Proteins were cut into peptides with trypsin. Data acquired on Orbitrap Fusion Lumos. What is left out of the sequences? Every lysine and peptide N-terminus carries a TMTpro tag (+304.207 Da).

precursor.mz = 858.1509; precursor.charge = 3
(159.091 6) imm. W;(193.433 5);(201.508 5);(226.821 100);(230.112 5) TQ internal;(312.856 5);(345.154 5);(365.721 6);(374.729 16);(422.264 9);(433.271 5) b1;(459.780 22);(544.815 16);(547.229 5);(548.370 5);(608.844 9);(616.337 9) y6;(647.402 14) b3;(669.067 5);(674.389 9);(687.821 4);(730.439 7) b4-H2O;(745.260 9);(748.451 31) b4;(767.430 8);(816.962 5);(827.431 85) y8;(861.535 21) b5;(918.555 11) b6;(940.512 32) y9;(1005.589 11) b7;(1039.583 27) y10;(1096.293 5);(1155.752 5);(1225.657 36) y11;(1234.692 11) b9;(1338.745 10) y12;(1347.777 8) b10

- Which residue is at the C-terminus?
  R (arginine).

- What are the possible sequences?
  QTLTIGSTQIWVLPNPSGLSR
Estimated confidence: near certain
Other contenders: n/a

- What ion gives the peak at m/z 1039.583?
  Identity of m/z 1039.583: y10 - the last 10 residues (VLPNPSGLSR), charge 1+.

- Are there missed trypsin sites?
  The peptide contains none.